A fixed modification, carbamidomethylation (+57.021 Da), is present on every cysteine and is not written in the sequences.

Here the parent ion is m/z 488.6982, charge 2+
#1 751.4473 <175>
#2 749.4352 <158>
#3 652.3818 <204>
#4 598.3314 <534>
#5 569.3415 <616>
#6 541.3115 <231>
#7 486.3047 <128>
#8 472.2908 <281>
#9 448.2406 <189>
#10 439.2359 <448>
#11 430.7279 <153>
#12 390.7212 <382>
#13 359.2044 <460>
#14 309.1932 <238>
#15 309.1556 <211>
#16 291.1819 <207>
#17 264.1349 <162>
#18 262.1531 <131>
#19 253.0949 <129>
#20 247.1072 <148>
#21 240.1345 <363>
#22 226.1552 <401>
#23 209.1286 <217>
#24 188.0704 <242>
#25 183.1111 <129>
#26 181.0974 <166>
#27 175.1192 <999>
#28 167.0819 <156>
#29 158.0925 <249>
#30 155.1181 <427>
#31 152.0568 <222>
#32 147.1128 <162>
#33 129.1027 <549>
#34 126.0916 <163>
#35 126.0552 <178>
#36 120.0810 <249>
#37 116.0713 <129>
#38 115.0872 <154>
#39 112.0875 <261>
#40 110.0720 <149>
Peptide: S[+79.9663]LGS[+79.9663]LPSR
Match probability: 0.99
Precursor error: -1.0 ppm
Backbone bonds with an ion: 4 of 7
Order not fixed by the main ion series: S1-S4
Assignments:
#1 751.4473 <175> (unknown)
#2 749.4352 <158> (unknown)
#3 652.3818 <204> (unknown)
#4 598.3314 <534> (y6-H3PO4)
#5 569.3415 <616> (unknown)
#6 541.3115 <231> (y5-H3PO4)
#7 486.3047 <128> (unknown)
#8 472.2908 <281> (y4)
#9 448.2406 <189> (unknown)
#10 439.2359 <448> (unknown)
#11 430.7279 <153> (unknown)
#12 390.7212 <382> (unknown)
#13 359.2044 <460> (y3)
#14 309.1932 <238> (unknown)
#15 309.1556 <211> (unknown)
#16 291.1819 <207> (unknown)
#17 264.1349 <162> (unknown)
#18 262.1531 <131> (y2)
#19 253.0949 <129> (a2)
#20 247.1072 <148> (unknown)
#21 240.1345 <363> (b3-H3PO4)
#22 226.1552 <401> (unknown)
#23 209.1286 <217> (unknown)
#24 188.0704 <242> (unknown)
#25 183.1111 <129> (b2-H3PO4)
#26 181.0974 <166> (unknown)
#27 175.1192 <999> (y1)
#28 167.0819 <156> (unknown)
#29 158.0925 <249> (y1-NH3)
#30 155.1181 <427> (unknown)
#31 152.0568 <222> (unknown)
#32 147.1128 <162> (unknown)
#33 129.1027 <549> (unknown)
#34 126.0916 <163> (unknown)
#35 126.0552 <178> (unknown)
#36 120.0810 <249> (unknown)
#37 116.0713 <129> (unknown)
#38 115.0872 <154> (unknown)
#39 112.0875 <261> (imm R-NH3)
#40 110.0720 <149> (unknown)

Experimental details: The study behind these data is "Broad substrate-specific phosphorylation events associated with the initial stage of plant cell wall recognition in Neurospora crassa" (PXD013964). The sample was obtained from Neurospora crassa. Sample details: strain: FGSC 2489; genotype: wild type; medium: Vogel's salts, pre-grown on 2% sucrose; treatment: cellobiose; dose: 0.5%; time: 2 minute; extract: IMAC phosphopeptide enrichment. Note that the instrument was Q Exactive.